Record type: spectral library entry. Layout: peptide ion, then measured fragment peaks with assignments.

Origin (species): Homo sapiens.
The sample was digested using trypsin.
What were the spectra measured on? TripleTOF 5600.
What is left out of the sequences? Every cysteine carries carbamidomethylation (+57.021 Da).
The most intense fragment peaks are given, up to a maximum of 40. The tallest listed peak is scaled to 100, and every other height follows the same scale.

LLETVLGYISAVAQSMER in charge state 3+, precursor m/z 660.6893
m_z:86.0971 RelativeIntensity:20 assignment:imm. L/I
m_z:136.0757 RelativeIntensity:10 assignment:imm. Y
m_z:175.1162 RelativeIntensity:7 assignment:y(1)
m_z:199.1814 RelativeIntensity:17 assignment:a(2)
m_z:201.1228 RelativeIntensity:5
m_z:227.1733 RelativeIntensity:11 assignment:b(2)
m_z:227.1828 RelativeIntensity:5
m_z:258.1479 RelativeIntensity:5 assignment:internal-SAV
m_z:304.1665 RelativeIntensity:5 assignment:y(2)
m_z:314.2060 RelativeIntensity:5
m_z:356.2233 RelativeIntensity:6 assignment:b(3)
m_z:435.2094 RelativeIntensity:6 assignment:y(3)
m_z:443.2527 RelativeIntensity:5 assignment:internal-LETV
m_z:457.2673 RelativeIntensity:5 assignment:b(4)
m_z:522.2213 RelativeIntensity:9
m_z:522.2440 RelativeIntensity:21 assignment:y(4)
m_z:538.3285 RelativeIntensity:6 assignment:b(5)-H2O
m_z:556.3382 RelativeIntensity:8 assignment:b(5)
m_z:633.2684 RelativeIntensity:5 assignment:y(5)-NH3
m_z:650.2866 RelativeIntensity:18 assignment:y(5)
m_z:650.3097 RelativeIntensity:30
m_z:663.3522 RelativeIntensity:6
m_z:708.4371 RelativeIntensity:8 assignment:b(7)-H2O
m_z:721.3357 RelativeIntensity:100 assignment:y(6)
m_z:726.4507 RelativeIntensity:12 assignment:b(7)
m_z:758.4351 RelativeIntensity:5
m_z:776.4395 RelativeIntensity:5
m_z:820.3638 RelativeIntensity:6
m_z:820.4063 RelativeIntensity:45 assignment:y(7)
m_z:821.3940 RelativeIntensity:6
m_z:871.4769 RelativeIntensity:6 assignment:b(8)-H2O
m_z:871.5085 RelativeIntensity:9
m_z:889.5242 RelativeIntensity:9 assignment:b(8)
m_z:891.4258 RelativeIntensity:15 assignment:y(8)
m_z:891.4603 RelativeIntensity:12
m_z:978.4551 RelativeIntensity:47 assignment:y(9)
m_z:978.4948 RelativeIntensity:36
m_z:1071.6500 RelativeIntensity:5
m_z:1091.5662 RelativeIntensity:8 assignment:y(10)
m_z:1311.6484 RelativeIntensity:5 assignment:y(12)
Est. probability: 99%

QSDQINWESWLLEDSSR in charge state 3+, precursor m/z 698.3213
m_z:86.0938 RelativeIntensity:12 assignment:imm. L/I
m_z:130.0692 RelativeIntensity:7
m_z:159.0934 RelativeIntensity:21 assignment:imm. W
m_z:199.1797 RelativeIntensity:12
m_z:229.0994 RelativeIntensity:7
m_z:244.0993 RelativeIntensity:7
m_z:274.1183 RelativeIntensity:11 assignment:internal-SW
m_z:301.1258 RelativeIntensity:7 assignment:internal-NW
m_z:349.1774 RelativeIntensity:14 assignment:y(3)
m_z:357.1930 RelativeIntensity:8
m_z:413.2024 RelativeIntensity:9
m_z:417.1898 RelativeIntensity:9
m_z:439.2136 RelativeIntensity:7
m_z:441.1743 RelativeIntensity:7 assignment:b(4)-H2O
m_z:457.2812 RelativeIntensity:7
m_z:459.1894 RelativeIntensity:11 assignment:b(4)
m_z:464.2074 RelativeIntensity:32 assignment:y(4)
m_z:505.2033 RelativeIntensity:7
m_z:572.2615 RelativeIntensity:7 assignment:b(5)
m_z:593.2368 RelativeIntensity:46 assignment:y(5)
m_z:593.2700 RelativeIntensity:16
m_z:668.3245 RelativeIntensity:10
m_z:686.2979 RelativeIntensity:7 assignment:b(6)
m_z:688.3248 RelativeIntensity:7 assignment:y(6)-H2O
m_z:694.3230 RelativeIntensity:7
m_z:706.3307 RelativeIntensity:100 assignment:y(6)
m_z:759.3895 RelativeIntensity:7
m_z:819.4207 RelativeIntensity:34 assignment:y(7)
m_z:845.3808 RelativeIntensity:7
m_z:849.4119 RelativeIntensity:10
m_z:855.3684 RelativeIntensity:11 assignment:b(7)-NH3
m_z:941.4273 RelativeIntensity:7
m_z:945.4816 RelativeIntensity:9
m_z:1005.5048 RelativeIntensity:16 assignment:y(8)
m_z:1053.4198 RelativeIntensity:9
m_z:1071.4216 RelativeIntensity:9 assignment:b(9)-NH3
m_z:1092.5216 RelativeIntensity:26 assignment:y(9)
m_z:1092.5580 RelativeIntensity:9
m_z:1093.5007 RelativeIntensity:7
m_z:1256.5557 RelativeIntensity:7 assignment:b(10)-H2O
Est. probability: 99%

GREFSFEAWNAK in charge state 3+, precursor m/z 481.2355
m_z:86.0974 RelativeIntensity:32
m_z:102.0579 RelativeIntensity:22
m_z:120.0824 RelativeIntensity:75 assignment:imm. F
m_z:159.0934 RelativeIntensity:12 assignment:imm. W
m_z:218.1528 RelativeIntensity:20 assignment:y(2)
m_z:249.1240 RelativeIntensity:12
m_z:249.1624 RelativeIntensity:14
m_z:332.2031 RelativeIntensity:18 assignment:y(3)
m_z:339.6764 RelativeIntensity:21
m_z:343.1781 RelativeIntensity:12 assignment:b(3)
m_z:348.6824 RelativeIntensity:16
m_z:445.2333 RelativeIntensity:16
m_z:447.7122 RelativeIntensity:17
m_z:501.2517 RelativeIntensity:13 assignment:y(4)-NH3
m_z:503.2834 RelativeIntensity:18
m_z:518.2816 RelativeIntensity:69 assignment:y(4)
m_z:549.2882 RelativeIntensity:13 assignment:a(5)
m_z:559.2725 RelativeIntensity:38 assignment:b(5)-H2O
m_z:560.2843 RelativeIntensity:50
m_z:577.2768 RelativeIntensity:70 assignment:b(5)
m_z:583.8444 RelativeIntensity:37
m_z:589.2890 RelativeIntensity:28
m_z:589.3171 RelativeIntensity:100 assignment:y(5)
m_z:632.3185 RelativeIntensity:24
m_z:686.3148 RelativeIntensity:13
m_z:696.3636 RelativeIntensity:24
m_z:700.3636 RelativeIntensity:21
m_z:701.3420 RelativeIntensity:15 assignment:y(6)-NH3
m_z:703.3508 RelativeIntensity:12
m_z:704.3459 RelativeIntensity:13
m_z:717.3984 RelativeIntensity:11
m_z:718.3459 RelativeIntensity:41 assignment:y(6)
m_z:718.3696 RelativeIntensity:33
m_z:718.3931 RelativeIntensity:19
m_z:724.3475 RelativeIntensity:35 assignment:b(6)
m_z:724.3682 RelativeIntensity:23
m_z:749.3380 RelativeIntensity:15
m_z:853.3719 RelativeIntensity:19 assignment:b(7)
m_z:889.4747 RelativeIntensity:16
m_z:1001.4979 RelativeIntensity:13
Est. probability: 99%

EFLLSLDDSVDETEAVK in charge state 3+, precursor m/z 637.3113
m_z:86.0941 RelativeIntensity:47 assignment:imm. L/I
m_z:102.0516 RelativeIntensity:14
m_z:120.0809 RelativeIntensity:14 assignment:imm. F
m_z:136.0749 RelativeIntensity:30
m_z:201.1209 RelativeIntensity:23
m_z:213.1575 RelativeIntensity:24
m_z:231.0968 RelativeIntensity:16 assignment:internal-ET
m_z:246.1771 RelativeIntensity:12 assignment:y(2)
m_z:249.1184 RelativeIntensity:14 assignment:a(2)
m_z:258.1094 RelativeIntensity:12
m_z:277.1069 RelativeIntensity:23
m_z:277.1194 RelativeIntensity:26 assignment:b(2)
m_z:298.1346 RelativeIntensity:17
m_z:300.0795 RelativeIntensity:16
m_z:302.1457 RelativeIntensity:13
m_z:344.1834 RelativeIntensity:12
m_z:372.1893 RelativeIntensity:25 assignment:b(3)-H2O
m_z:390.2023 RelativeIntensity:14 assignment:b(3)
m_z:416.2621 RelativeIntensity:12
m_z:446.2682 RelativeIntensity:16 assignment:y(4)
m_z:485.2794 RelativeIntensity:17 assignment:b(4)-H2O
m_z:546.2036 RelativeIntensity:19
m_z:547.3117 RelativeIntensity:30 assignment:y(5)
m_z:572.3046 RelativeIntensity:21 assignment:b(5)-H2O
m_z:589.3066 RelativeIntensity:21
m_z:621.7965 RelativeIntensity:12
m_z:676.3634 RelativeIntensity:26 assignment:y(6)
m_z:685.3820 RelativeIntensity:15 assignment:b(6)-H2O
m_z:791.3641 RelativeIntensity:100
m_z:791.3907 RelativeIntensity:95 assignment:y(7)
m_z:797.3901 RelativeIntensity:26
m_z:815.4402 RelativeIntensity:21
m_z:818.3979 RelativeIntensity:18
m_z:891.4537 RelativeIntensity:14
m_z:898.4856 RelativeIntensity:23
m_z:933.4541 RelativeIntensity:16 assignment:b(8)
m_z:1060.4928 RelativeIntensity:16
m_z:1061.5134 RelativeIntensity:25
m_z:1061.5601 RelativeIntensity:22
m_z:1174.6089 RelativeIntensity:16
Est. probability: 99%